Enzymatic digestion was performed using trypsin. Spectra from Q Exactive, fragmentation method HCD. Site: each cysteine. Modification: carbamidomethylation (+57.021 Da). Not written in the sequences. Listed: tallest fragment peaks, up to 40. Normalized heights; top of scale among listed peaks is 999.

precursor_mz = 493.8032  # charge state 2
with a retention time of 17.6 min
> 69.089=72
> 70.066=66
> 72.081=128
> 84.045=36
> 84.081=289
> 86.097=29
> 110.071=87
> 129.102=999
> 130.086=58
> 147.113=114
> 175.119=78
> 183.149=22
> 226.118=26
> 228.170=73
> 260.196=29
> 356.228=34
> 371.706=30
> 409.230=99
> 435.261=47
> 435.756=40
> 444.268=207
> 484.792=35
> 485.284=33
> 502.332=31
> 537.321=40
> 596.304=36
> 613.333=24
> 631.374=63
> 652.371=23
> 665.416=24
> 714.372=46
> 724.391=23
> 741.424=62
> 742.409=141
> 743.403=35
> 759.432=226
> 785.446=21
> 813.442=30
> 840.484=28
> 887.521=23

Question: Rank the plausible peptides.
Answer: VKQENKLK (99%)

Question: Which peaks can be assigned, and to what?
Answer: immonium V = 72.081, immonium E-H2O = 84.045, immonium K-NH3 = 84.081, immonium L/I = 86.097, y1-H2O = 129.102, y1-NH3 = 130.086, y1 = 147.113, b2 = 228.170, y2 = 260.196, b3 = 356.228, y6-NH3^2+ = 371.706, y7-H2O^2+ = 435.261, y7-NH3^2+ = 435.756, y7^2+ = 444.268, precursor-H2O^2+ = 484.792, precursor-NH3^2+ = 485.284, y4 = 502.332, y5 = 631.374, y6-H2O = 741.424, y6-NH3 = 742.409, y6 = 759.432, b7 = 840.484, y7 = 887.521